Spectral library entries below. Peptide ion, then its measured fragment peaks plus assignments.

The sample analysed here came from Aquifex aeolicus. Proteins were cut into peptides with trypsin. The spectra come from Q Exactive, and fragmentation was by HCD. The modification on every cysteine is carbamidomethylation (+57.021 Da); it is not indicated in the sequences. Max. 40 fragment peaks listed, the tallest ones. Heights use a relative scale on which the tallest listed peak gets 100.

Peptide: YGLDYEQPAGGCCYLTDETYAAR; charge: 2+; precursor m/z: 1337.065
175.1185	6	y1
246.1556	6	y2
258.1069	4	int EQ
286.1378	5	int GLD
293.1125	4	int YE
317.1929	5	y3
408.1396	4	int DYE
421.1714	5	int YEQ
449.2025	15	b4
480.2580	5	y4
560.2411	6	?
581.3065	6	y5
584.2733	6	?
706.3044	5	?
710.3445	15	y6
723.2985	5	b6-H2O
741.3091	7	b6
758.3350	5	?
825.3746	9	y7
851.3546	5	b7-H2O
869.3657	10	b7
902.8914	13	y16++
903.3819	12	?
926.4218	15	y8
957.9164	5	y17-H2O++
1037.4567	4	b9
1039.5120	10	y9
1202.5706	5	y10
1362.5789	8	y11
1522.6274	7	y12
1579.6609	10	y13
1636.6790	23	y14
1638.6425	5	?
1707.7047	6	y15
1787.7383	5	y16-NH3
1804.7596	100	y16
1915.7939	8	y17-NH3
1932.8110	7	y17
2061.8730	5	y18
2062.8457	6	?
How sure: firm, 99%

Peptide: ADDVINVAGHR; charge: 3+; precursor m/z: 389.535
159.0763	33	a2
159.0914	10	?
169.1330	7	?
170.0599	19	?
175.1191	31	y1
185.1651	27	?
186.1235	27	?
187.0717	37	b2
187.1078	42	int DV-CO
215.1027	21	int DV
223.0633	9	?
228.1342	22	int IN
231.0611	14	int DD
288.2026	21	?
302.0984	34	b3
328.1856	7	int DVI
330.1290	19	int DDV
355.0695	12	?
355.1619	11	?
369.1991	54	y3
373.1726	9	a4
380.1946	19	?
381.2105	9	?
383.7194	13	y7++
385.7111	14	?
401.1666	11	b4
423.2088	6	y4-NH3
440.2361	91	y4
450.2182	7	?
501.3149	13	?
539.3058	42	y5
574.2934	12	?
590.3218	12	?
636.3207	12	y6-NH3
653.3473	100	y6
664.3148	13	?
749.4039	10	y7-NH3
766.4319	47	y7
770.4152	64	?
777.4050	9	?
How sure: firm, 99%

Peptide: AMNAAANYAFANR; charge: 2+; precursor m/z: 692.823
152.0566	8	?
158.0923	13	y1-NH3
159.0910	11	?
175.0900	27	a2
175.1190	17	y1
186.0868	16	int NA
203.0844	17	b2
237.1222	8	?
246.0911	8	int MN
249.1598	49	?
257.1239	16	int NAA
260.1977	11	?
277.1546	15	?
304.1269	15	?
311.1346	9	?
317.1277	26	b3
318.1764	9	?
328.1613	12	int NAAA
343.1421	11	?
360.2006	10	y3
371.1383	8	b4-NH3
388.1644	14	b4
414.1787	9	?
433.1713	20	?
434.1588	13	?
447.2176	11	?
507.2672	18	y4
578.3029	33	y5
626.3000	9	?
689.3419	8	?
741.3669	29	y6
855.4099	55	y7
918.4526	9	?
926.4449	100	y8
997.4813	77	y9
1005.5016	14	?
1068.5150	28	y10
1105.5315	13	?
1106.5443	44	?
1182.5594	29	y11
How sure: firm, 99%

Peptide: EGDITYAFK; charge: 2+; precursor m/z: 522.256
157.1336	25	?
169.0618	15	b2-H2O
169.1336	21	?
175.1190	15	?
183.1128	33	?
185.1286	19	?
199.1811	13	?
201.1234	55	?
217.1364	14	?
218.1505	17	?
228.1345	16	?
229.1184	24	?
254.1499	43	?
272.1603	19	?
283.1033	35	?
284.0851	16	b3-H2O
294.1810	34	y2
299.0618	20	?
300.0630	28	?
301.0595	43	?
336.1570	15	?
350.6907	14	?
365.2182	25	y3
369.1757	28	?
418.0353	13	?
473.2354	18	?
480.2086	16	?
517.2982	44	?
528.2825	36	y4
600.3470	49	?
629.3295	78	y5
630.3771	20	?
657.3678	100	?
700.3781	56	?
770.4522	22	?
800.3487	16	?
814.4192	43	?
817.4354	14	?
841.4897	23	?
928.5142	16	?
How sure: firm, 99%